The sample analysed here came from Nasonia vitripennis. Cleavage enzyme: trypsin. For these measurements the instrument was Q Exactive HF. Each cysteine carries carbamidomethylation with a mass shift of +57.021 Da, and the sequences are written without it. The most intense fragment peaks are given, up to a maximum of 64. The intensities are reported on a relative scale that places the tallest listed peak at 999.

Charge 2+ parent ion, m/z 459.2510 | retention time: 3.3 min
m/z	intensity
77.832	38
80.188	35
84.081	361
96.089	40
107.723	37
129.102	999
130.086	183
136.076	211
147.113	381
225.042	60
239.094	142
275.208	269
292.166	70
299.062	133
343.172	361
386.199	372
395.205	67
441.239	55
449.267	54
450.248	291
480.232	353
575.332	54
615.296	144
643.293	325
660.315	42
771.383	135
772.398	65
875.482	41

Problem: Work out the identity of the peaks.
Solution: y1 +K at 147.113, y2 +K at 275.208, y4 +HY at 575.332, b3 +RAD at 343.172, b4 +H at 480.232, b5 +Y at 643.293, b6 +K at 771.383, b6++ at 386.199, y1-H2O at 129.102, y1-NH3 at 130.086, a5 at 615.296, precursor-H2O++ at 450.248, internal-YK at 292.166, imm(K-NH3) at 84.081, imm(Y) at 136.076

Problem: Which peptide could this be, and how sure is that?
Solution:
1. RADHYKK, 0.98

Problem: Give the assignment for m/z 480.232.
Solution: m/z: 480.232 | Ion: b4 | Description: the first 4 residues (RADH), charge 1+

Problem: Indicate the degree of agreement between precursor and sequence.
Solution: The calculated m/z is 459.2512, so the error is -0.5 ppm.

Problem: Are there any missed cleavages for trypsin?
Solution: 2 altogether: after R1 and K6.